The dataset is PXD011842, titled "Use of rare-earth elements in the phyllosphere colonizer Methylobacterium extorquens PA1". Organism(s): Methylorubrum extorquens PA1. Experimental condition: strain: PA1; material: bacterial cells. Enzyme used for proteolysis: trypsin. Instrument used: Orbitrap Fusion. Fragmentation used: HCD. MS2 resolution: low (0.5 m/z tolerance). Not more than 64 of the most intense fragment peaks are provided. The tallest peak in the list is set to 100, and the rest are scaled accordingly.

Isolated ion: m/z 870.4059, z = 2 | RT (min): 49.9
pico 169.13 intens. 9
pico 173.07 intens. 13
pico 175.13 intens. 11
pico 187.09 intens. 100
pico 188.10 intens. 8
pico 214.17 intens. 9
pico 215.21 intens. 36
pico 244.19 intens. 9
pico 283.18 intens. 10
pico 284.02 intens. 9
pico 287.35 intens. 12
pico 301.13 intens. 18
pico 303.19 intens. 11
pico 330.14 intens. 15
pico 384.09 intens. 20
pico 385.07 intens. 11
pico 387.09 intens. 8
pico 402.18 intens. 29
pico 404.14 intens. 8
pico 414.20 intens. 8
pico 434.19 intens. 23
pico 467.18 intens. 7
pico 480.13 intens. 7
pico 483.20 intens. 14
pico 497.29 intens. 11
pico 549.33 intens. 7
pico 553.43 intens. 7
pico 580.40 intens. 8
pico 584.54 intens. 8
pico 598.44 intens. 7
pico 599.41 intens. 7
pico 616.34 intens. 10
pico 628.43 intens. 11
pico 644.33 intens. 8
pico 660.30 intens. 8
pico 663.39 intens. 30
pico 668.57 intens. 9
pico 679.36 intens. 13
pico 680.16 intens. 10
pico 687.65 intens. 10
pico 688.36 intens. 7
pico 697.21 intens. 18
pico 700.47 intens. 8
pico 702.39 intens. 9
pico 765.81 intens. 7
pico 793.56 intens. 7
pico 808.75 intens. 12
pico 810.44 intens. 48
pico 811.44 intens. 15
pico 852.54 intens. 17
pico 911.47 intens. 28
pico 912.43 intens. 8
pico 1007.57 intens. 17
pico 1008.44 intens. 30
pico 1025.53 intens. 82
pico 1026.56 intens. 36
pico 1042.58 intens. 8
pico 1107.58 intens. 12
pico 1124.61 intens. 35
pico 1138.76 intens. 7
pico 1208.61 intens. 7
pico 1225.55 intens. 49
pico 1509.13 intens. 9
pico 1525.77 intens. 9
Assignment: TIDGQTVNTFNDMQR, probability 99%
Molecular formula: C71H114N22O27S
Calculated mass: 1738.7944 Da
Share of listed intensity explained: 60%
Bonds covered: 12 of 14
Protein: Zinc metalloprotease (rseP, A0A1P8QV53)
Stretches of unproven order: T1-I2, G4-Q5
Fragment assignments: a2 (187.09), y8 (1025.53), y10 (1225.55), y6 (810.44), b2 (215.21), y8 13C (1026.56), y9 (1124.61), y5 (663.39), y8-NH3 (1008.44), y7 (911.47), y3 (434.19), y8-H2O (1007.57), b3 (330.14), y9-NH3 (1107.58), y1 (175.13), b5-H2O (497.29), y2 (303.19), b6 (616.34), y13 (1525.77), y11-H2O++ (668.57), b6-NH3 (599.41), y4 (549.33), y10-NH3 (1208.61), b6-H2O (598.44)